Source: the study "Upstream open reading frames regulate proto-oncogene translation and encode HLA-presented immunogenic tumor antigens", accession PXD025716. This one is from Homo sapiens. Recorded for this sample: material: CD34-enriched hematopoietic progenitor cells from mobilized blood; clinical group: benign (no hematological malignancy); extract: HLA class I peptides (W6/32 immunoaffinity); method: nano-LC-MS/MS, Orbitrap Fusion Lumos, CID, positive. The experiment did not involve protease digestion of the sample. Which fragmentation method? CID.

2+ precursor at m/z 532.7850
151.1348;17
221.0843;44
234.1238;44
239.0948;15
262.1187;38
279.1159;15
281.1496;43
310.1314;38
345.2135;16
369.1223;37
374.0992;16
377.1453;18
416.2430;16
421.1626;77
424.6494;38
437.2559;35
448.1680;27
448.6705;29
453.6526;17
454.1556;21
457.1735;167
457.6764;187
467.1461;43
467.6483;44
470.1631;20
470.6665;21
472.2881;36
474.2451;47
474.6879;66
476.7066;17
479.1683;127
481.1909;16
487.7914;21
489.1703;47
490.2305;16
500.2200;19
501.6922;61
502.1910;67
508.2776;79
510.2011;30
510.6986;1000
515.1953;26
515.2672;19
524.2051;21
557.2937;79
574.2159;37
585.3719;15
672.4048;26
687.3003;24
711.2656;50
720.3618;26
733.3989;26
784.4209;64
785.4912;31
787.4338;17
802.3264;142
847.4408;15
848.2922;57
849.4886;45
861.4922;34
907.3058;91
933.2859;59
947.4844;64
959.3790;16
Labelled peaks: y2 +YV = 281.15; y4 +NI = 508.28; b5 = 557.29; b7 +NI = 784.42; b8 +Y = 947.48
Top hit: SLLENNIYV
Conf.: strong, 90%
Theoretical neutral mass: 1063.5550 Da
Precursor mass error: +0.4 ppm
Cleavages seen: 3 of 8
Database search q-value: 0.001
Source protein: Vam6/Vps39-like protein (VPS39, Q96JC1)
Taxon: Homo sapiens
Observed mass: 1063.555 Da